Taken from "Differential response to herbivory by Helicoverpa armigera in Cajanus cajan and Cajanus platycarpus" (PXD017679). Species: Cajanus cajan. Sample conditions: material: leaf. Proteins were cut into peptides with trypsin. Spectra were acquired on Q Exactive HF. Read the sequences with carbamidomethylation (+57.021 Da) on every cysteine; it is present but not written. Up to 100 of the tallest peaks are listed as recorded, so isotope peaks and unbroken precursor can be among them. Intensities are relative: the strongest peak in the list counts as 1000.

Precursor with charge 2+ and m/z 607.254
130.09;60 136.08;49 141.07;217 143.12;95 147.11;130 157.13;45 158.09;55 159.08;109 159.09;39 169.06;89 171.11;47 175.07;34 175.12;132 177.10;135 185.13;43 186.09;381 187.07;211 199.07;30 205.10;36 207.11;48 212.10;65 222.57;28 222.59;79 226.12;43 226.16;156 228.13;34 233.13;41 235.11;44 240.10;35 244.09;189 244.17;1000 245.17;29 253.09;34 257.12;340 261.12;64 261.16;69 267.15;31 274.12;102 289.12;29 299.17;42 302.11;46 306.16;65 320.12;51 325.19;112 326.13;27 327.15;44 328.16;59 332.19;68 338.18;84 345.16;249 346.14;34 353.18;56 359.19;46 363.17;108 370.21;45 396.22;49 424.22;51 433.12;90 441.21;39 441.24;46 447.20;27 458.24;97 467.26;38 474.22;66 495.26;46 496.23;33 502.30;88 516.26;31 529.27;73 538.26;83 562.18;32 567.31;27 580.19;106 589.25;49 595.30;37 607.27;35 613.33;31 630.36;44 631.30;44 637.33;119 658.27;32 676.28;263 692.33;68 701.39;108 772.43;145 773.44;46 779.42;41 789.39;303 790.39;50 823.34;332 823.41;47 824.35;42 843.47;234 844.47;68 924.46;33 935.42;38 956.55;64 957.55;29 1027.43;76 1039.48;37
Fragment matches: [(130.09, "y1-NH3"), (147.11, "y1"), (159.08, "a2"), (169.06, "b2-H2O"), (187.07, "b2"), (226.16, "y2-H2O"), (244.09, "b3"), (244.17, "y2"), (245.17, "y2 isotope"), (320.12, "internal-DGF"), (359.19, "y3"), (433.12, "internal-SDDD"), (474.22, "y4"), (589.25, "y5"), (658.27, "y6-H2O"), (676.28, "y6"), (823.34, "y7"), (824.35, "y7 isotope"), (1027.43, "y9")]
Best hit: ADGFFSDDDPK
Assignment confidence: 99%
PTMs: none
Elemental formula: C53H72N12O21
Calculated monoisotopic mass: 1212.4935 Da
From protein: Cucumisin (KK1_046791, A0A151QQD5)
Position in protein: 172-182